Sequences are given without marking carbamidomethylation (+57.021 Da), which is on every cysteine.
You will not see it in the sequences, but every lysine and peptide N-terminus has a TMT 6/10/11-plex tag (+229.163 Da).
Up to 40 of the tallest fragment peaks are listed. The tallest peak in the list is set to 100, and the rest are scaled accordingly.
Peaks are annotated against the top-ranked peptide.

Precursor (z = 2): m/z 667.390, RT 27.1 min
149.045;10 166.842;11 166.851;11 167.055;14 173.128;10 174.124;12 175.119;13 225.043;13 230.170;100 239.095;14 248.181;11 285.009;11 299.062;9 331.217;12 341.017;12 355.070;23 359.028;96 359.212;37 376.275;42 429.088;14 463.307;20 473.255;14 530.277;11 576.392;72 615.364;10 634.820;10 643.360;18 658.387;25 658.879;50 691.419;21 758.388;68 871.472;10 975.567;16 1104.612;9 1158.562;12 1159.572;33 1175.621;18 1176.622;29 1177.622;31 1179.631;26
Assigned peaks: 230.170 is cleaved tag, 331.217 is a1+, 359.212 is b1+, 376.275 is y1+, 463.307 is y2+, 473.255 is b2+, 530.277 is b3+, 576.392 is y3+, 615.364 is a4+, 643.360 is b4+, 658.387 is precursor-H2O++, 658.879 is precursor-NH3++, 691.419 is y4+, 758.388 is b5+, 871.472 is b6+, 975.567 is y7+
Best hit: ENGIDLSK, probability 99%
PTMs: only the fixed ones; Formula: C52[13C]8H102N12[15N]2O19; Matched intensity: 54%; Cleavages seen: 7 of 7; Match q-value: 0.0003; From protein: Chaperone protein DnaK (dnaK, A0A6P1ZEN0); Protein positions: 241-248; Taxon: Oceanidesulfovibrio marinus; Stretches of unproven order: none

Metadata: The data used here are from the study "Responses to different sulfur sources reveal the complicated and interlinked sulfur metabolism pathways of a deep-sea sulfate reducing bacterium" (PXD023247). Taxon: Oceanidesulfovibrio marinus. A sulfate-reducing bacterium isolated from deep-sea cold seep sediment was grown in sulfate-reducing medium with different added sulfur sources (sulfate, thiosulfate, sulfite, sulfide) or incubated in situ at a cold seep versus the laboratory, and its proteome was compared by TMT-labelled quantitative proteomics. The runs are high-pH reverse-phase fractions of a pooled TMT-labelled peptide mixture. Recorded for this sample: run type: fraction series; strain: CS1; material: cells. Digest: trypsin. Instrument: Q Exactive Plus; fragmentation: HCD.